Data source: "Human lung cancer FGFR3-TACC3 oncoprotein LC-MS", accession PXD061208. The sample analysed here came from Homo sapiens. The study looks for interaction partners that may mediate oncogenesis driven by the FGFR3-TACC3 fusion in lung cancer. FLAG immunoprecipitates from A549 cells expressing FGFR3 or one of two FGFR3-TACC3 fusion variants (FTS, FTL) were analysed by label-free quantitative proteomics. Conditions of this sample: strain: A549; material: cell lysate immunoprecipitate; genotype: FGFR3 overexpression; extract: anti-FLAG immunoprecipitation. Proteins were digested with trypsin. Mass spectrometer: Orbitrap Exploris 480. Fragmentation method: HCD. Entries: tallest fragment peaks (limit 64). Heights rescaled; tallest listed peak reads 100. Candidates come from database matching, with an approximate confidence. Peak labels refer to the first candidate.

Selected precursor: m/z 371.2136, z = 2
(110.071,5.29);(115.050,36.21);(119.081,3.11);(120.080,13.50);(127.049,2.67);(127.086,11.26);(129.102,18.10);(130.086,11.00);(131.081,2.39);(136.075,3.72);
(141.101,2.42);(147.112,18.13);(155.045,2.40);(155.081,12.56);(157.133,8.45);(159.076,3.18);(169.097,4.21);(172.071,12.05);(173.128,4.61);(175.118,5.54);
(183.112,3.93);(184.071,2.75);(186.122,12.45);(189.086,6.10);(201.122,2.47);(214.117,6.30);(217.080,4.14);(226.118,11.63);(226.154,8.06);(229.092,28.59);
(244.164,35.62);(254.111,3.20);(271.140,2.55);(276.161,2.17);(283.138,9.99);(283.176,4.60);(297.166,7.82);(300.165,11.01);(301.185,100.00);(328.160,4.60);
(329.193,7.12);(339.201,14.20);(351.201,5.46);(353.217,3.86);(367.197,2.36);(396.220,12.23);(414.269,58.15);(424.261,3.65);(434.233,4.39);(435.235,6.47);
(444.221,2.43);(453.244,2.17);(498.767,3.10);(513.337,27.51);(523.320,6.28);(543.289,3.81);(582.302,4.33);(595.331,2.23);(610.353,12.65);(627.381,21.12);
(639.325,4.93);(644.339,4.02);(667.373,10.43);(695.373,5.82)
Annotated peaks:
- 147.112: y1
- 244.164: y2
- 301.185: y3
- 414.269: y4
- 513.337: y5
- 627.381: y6
- 115.050: b2
- 229.092: b3
- 328.160: b4
- 129.102: y1-H2O
- 130.086: y1-NH3
- 226.154: y2-H2O
- 283.176: y3-H2O
- 610.353: y6-NH3
- 667.373: y7-NH3
- 300.165: a4
- 127.086: int GP-CO
- 155.081: int GP
- 172.071: int GN
- 186.122: int NV-CO
- 214.117: int NV
- 271.140: int GNV
Top candidate: GGNVLGPK - 99%
Modified residues: none
Elemental formula: C32H56N10O10
Matched intensity: 68%
Bonds covered: 6 of 7
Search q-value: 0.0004
From protein: Large ribosomal subunit protein eL8 (RPL7A, P62424)
Location: 238-245
Neutral mass: 740.413 Da